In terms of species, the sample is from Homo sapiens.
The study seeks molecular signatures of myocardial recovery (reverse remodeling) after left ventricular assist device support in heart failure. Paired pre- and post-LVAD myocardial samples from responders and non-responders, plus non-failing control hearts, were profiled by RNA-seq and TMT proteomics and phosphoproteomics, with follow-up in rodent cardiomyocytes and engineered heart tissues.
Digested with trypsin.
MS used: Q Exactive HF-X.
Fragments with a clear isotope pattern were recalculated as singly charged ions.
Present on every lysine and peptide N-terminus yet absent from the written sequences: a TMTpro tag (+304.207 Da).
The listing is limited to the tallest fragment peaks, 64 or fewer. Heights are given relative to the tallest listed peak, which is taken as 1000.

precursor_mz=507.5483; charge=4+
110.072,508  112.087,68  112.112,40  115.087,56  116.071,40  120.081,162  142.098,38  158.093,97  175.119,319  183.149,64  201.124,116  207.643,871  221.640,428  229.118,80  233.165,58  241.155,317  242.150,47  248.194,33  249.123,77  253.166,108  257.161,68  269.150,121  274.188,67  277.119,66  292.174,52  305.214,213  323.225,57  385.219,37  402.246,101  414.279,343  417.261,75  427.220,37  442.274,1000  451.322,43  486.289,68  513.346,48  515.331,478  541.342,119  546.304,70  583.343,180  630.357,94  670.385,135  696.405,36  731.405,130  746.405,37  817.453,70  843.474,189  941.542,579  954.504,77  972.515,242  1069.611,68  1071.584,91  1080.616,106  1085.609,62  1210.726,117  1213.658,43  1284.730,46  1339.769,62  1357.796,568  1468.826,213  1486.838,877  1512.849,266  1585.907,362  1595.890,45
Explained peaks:
- 442.27: b1
- 1486.84: y12
- 941.54: y8
- 1357.80: y11
- 110.07: immonium H
- 515.33: y4
- 221.64: b1^2+
- 1585.91: y13
- 414.28: a1
- 175.12: y1
- 1512.85: b10
- 305.21: tag ion
- 1468.83: y12-18
- 583.34: b7-18^2+
- 120.08: immonium F
- 670.39: b3
- 731.41: y6
- 541.34: b2
- 1210.73: y10
- 201.12: VE-28 internal
- 1080.62: y9-17
- 402.25: y3
- 158.09: y1-17
- 630.36: y5
- 229.12: VE internal
- 249.12: EF-28 internal
- 417.26: FLR internal
- 546.30: EFLR internal
- 817.45: b4
- 112.09: immonium R-17
- 1069.61: b6-17
- 257.16: y2-17
- 274.19: y2
- 277.12: EF internal
- 513.35: a2
- 242.15: LQ internal
- 385.22: y3-17
- 427.22: PLTD internal
Best candidate: HVEFLRPLTDLQVR
How sure: very high
Not ruled out: n/a
Calculated mass: 2026.1648 Da; Precursor mass error: -0.4 ppm; Bonds covered: 11 of 13; Protein match: Titin (TTN, Q8WZ42); Residues: 13300-13313; Protein's organism: Homo sapiens; Peptide ends: one end was not made by the enzyme; Order not fixed by the main ion series: L5-R6, P7-L8